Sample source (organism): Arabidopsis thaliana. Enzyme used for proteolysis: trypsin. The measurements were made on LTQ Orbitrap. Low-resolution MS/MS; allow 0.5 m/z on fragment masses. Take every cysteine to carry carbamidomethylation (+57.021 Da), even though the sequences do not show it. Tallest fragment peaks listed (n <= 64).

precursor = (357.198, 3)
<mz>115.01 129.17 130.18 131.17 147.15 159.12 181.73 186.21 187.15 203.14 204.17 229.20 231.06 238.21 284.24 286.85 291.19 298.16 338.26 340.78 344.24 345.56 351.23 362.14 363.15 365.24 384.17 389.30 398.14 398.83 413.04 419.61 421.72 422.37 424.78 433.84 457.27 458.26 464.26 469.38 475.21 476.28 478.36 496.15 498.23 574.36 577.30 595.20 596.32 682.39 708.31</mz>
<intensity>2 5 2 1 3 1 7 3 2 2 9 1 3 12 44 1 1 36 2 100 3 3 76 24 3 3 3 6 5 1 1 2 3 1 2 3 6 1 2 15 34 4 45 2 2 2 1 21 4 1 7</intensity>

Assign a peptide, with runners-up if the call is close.
GGLHMVLSAGK
Certainty: 0.99
Alternatives: n/a

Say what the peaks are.
147.15 y1; 204.17 y2; 362.14 y4; 181.73 y4^2; 475.21 y5; 238.21 y5^2; 421.72 y8^2; 478.36 y9^2; 365.24 b4; 496.15 b5; 595.20 b6; 298.16 b6^2; 708.31 b7; 398.14 b8^2; 433.84 b9^2; 469.38 y9-H2O^2; 351.23 p-H2O^3; 363.15 y4 13C; 476.28 y5 13C; 596.32 b6 13C

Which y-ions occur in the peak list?
y1, y2, y4, y5, y8 and y9.